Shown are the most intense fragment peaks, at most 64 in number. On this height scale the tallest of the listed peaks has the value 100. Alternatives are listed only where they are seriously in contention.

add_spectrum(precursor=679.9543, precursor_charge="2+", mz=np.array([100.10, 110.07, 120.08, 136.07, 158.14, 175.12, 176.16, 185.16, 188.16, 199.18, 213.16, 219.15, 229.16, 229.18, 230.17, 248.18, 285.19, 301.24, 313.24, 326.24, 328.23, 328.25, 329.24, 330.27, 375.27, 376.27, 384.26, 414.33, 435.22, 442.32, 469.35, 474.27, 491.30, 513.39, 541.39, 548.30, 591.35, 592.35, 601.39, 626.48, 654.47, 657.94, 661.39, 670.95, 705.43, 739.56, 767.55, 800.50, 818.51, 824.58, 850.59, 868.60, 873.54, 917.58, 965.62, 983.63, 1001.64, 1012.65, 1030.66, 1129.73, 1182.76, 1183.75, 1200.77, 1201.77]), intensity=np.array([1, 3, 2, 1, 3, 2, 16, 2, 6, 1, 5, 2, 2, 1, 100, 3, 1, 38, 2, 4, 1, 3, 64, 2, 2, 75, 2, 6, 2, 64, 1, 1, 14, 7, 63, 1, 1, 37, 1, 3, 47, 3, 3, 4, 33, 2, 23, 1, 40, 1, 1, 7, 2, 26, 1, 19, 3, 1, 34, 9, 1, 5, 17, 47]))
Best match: (tmt)-VLVIITDK(tmt)
Posterior probability: 0.50
Alternative assignments: (tmt)-VLVLITDK(tmt) [0.50]
Measured neutral mass: 1357.894 Da
Marked peaks (best match):
376.27 → y1 +K(tmt)
491.30 → y2 +D
592.35 → y3 +T
705.43 → y4 +I
818.51 → y5 +I
917.58 → y6 +V
1030.66 → y7 +L
329.24 → b1 +(tmt)-V
442.32 → b2 +L
541.39 → b3 +V
654.47 → b4 +I
767.55 → b5 +I
868.60 → b6 +T
983.63 → b7 +D
474.27 → y2-17
800.50 → y5-18
1012.65 → y7-18
850.59 → b6-18
965.62 → b7-18
301.24 → a1
414.33 → a2
513.39 → a3
626.48 → a4
739.56 → a5
670.95 → prec-18^2
185.16 → internal LV-28
213.16 → internal LV
326.24 → internal LVI
230.17 → intact tag

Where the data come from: Sampled organism(s): Nematostella vectensis. Proteins were subjected to digestion with trypsin. Instrument = Q Exactive.